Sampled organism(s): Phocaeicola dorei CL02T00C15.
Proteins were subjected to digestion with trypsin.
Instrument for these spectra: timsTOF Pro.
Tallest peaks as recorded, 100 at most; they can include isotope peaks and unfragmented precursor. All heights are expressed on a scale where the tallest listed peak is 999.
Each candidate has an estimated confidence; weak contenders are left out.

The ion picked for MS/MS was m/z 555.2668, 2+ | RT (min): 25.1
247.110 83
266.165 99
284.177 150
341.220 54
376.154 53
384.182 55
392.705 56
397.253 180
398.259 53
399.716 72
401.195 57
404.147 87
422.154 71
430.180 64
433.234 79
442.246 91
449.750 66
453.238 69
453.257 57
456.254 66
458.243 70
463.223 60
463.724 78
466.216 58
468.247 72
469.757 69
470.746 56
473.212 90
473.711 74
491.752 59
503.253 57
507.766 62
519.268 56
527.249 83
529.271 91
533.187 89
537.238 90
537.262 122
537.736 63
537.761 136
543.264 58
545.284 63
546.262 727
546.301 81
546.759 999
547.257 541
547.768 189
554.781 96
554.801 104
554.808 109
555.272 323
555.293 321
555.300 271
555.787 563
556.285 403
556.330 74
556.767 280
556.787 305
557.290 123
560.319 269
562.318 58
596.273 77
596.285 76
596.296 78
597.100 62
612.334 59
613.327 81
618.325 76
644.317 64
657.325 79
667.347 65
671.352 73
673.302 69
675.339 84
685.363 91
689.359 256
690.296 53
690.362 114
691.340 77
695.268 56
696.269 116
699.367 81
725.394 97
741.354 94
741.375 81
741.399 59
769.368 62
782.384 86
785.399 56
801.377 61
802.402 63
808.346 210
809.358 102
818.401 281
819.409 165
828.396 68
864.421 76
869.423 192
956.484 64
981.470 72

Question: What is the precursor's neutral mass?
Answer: With 1.00728 as the proton mass, (m/z − 1.00728) × 2 = 1108.519 Da.

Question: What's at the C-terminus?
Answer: Lysine, K.

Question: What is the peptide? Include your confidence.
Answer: {"QYEEYIHK": 0.99}

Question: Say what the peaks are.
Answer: 546.759 is prec-NH3++ | 546.262 is prec-H2O++ | 547.257 is prec-NH3++ iso1 | 818.401 is y_6 | 560.319 is y_4 | 689.359 is y_5 | 808.346 is b_6-H2O | 397.253 is y_3 | 819.409 is y_6 iso1 | 284.177 is y_2 | 690.362 is y_5 iso1 | 473.212 is b_7-H2O++ | 533.187 is b_4-NH3 | 404.147 is b_3-NH3 | 473.711 is b_7-H2O++ iso1 | 671.352 is y_5-H2O | 981.470 is y_7 | 422.154 is internal YEE | 801.377 is y_6-NH3 | 401.195 is y_6-NH3++ | 695.268 is b_5-H2O | 398.259 is y_3 iso1

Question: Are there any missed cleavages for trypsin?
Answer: None present.

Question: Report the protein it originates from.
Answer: Peptidoglycan hydrolase (FSA04_13290, A0A5C6L238), residues 30 to 37; number of other genes with the same peptide: 2.

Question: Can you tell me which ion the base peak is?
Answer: The ion at m/z 546.759 is prec-NH3++, corresponding to the whole peptide after loss of ammonia.

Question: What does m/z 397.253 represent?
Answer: m/z: 397.253 | Ion: y_3 | Description: the last 3 residues (IHK), charge 1+